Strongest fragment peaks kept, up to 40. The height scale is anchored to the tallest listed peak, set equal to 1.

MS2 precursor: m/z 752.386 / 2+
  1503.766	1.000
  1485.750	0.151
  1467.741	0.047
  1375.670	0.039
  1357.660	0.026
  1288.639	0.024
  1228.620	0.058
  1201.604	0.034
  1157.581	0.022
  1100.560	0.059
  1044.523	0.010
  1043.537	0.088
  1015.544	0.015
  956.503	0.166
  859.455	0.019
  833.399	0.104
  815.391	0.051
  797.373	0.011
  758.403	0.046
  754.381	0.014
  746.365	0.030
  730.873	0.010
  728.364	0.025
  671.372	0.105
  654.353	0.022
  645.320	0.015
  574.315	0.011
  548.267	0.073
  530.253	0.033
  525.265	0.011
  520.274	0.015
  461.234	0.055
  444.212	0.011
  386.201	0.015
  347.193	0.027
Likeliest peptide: KSSTGSPTSPINAEK
Match confidence: confident, 99%
Molecular formula: C62H106N18O25
Bonds covered: 14 of 14
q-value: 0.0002
Peaks accounted for: {"347.193": "y3", "386.201": "b4-H2O", "444.212": "b5-NH3", "461.234": "b5", "520.274": "a6", "525.265": "internal PINAE", "530.253": "b6-H2O", "548.267": "b6", "574.315": "y5", "645.320": "b7", "671.372": "y6", "728.364": "b8-H2O", "746.365": "b8", "758.403": "y7", "815.391": "b9-H2O", "833.399": "b9", "859.455": "y8", "956.503": "y9", "1015.544": "a11", "1043.537": "b11", "1100.560": "y11", "1157.581": "b12", "1201.604": "y12", "1228.620": "b13", "1288.639": "y13", "1357.660": "b14", "1375.670": "y14", "1503.766": "precursor"}

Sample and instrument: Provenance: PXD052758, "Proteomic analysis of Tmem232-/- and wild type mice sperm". The sample comes from Mus musculus. The digest was prepared with trypsin. The instrument used was timsTOF Pro. Charge deconvolution was applied to those fragments whose charge was readable.